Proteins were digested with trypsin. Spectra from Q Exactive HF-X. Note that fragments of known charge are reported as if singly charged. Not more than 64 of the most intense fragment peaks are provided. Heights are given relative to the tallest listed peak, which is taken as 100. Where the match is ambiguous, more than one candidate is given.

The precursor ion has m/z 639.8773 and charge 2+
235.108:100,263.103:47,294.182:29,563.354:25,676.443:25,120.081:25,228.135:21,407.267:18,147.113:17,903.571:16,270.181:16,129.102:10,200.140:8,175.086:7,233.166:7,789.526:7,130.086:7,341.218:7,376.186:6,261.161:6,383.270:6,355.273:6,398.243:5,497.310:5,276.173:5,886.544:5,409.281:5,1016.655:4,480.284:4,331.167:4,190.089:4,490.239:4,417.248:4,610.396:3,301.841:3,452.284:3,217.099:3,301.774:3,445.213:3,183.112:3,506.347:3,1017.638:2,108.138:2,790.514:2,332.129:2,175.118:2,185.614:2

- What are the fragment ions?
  {"120.081": "Imm-F", "129.102": "y(1)-H2O", "130.086": "y(1)-NH3", "147.113": "y(1)", "200.140": "int(LN-CO)", "228.135": "int(LN)", "233.166": "int(FL-CO)", "235.108": "a(2)", "261.161": "int(FL)", "263.103": "b(2)", "270.181": "int(LGV)", "276.173": "y(2)-H2O", "294.182": "y(2)", "341.218": "int(LNL)", "376.186": "b(3)", "383.270": "int(LLGV)", "398.243": "int(NLLG)", "407.267": "y(3)", "417.248": "int(GVIF)", "452.284": "y(8)++", "490.239": "b(4)", "563.354": "y(5)", "676.443": "y(6)", "789.526": "y(7)", "886.544": "y(8)-NH3", "903.571": "y(8)", "1016.655": "y(9)"}

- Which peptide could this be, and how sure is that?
  DFLNLLGVIFK (prob. 0.99)

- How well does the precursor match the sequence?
  The theoretical m/z is 639.8765, which gives an error of +1.3 ppm.

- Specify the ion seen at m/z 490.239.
  The ion at m/z 490.239 is b(4), corresponding to the first 4 residues (DFLN), charge 1+.

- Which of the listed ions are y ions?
  y1, y2, y3, y5, y6, y7, y8 and y9.